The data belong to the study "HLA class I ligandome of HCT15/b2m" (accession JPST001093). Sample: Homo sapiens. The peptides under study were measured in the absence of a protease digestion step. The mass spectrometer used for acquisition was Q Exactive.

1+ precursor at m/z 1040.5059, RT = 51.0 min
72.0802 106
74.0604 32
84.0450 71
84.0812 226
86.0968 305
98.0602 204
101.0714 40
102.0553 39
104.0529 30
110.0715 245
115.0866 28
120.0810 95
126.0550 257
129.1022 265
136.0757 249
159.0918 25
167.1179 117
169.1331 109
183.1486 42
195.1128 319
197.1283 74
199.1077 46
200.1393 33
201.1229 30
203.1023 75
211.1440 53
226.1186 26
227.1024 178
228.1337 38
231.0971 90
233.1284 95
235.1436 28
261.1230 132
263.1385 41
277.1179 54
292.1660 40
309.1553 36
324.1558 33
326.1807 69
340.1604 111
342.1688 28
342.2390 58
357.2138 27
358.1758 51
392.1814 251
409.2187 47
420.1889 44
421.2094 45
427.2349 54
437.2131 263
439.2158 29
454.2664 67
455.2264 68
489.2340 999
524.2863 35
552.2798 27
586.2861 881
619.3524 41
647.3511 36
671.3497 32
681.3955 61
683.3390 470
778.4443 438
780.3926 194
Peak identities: 84.0450 -> immonium E-H2O, 102.0553 -> immonium E, 120.0810 -> immonium F, 136.0757 -> immonium Y, 167.1179 -> PP-CO internal, 195.1128 -> PP internal, 199.1077 -> PE-CO internal, 227.1024 -> PE internal, 233.1284 -> a2, 261.1230 -> b2, 277.1179 -> y2-H2O, 292.1660 -> PPP internal, 324.1558 -> PPE internal, 358.1758 -> b3, 392.1814 -> y3, 421.2094 -> PPPE internal, 427.2349 -> a4, 437.2131 -> b4-H2O, 455.2264 -> b4, 489.2340 -> y4, 524.2863 -> a5, 552.2798 -> b5, 586.2861 -> y5, 683.3390 -> y6, 780.3926 -> y7
Likeliest peptide: PYPPPPPEF
Reliability: 0.99
PTMs: none
Molecular formula: C53H69N9O13
Error: -2.7 ppm
Backbone bonds with an ion: 5 of 8
Protein match: WW domain-binding protein 2 (WBP2, Q969T9)
Species: Homo sapiens
Precursor neutral mass: 1039.499 Da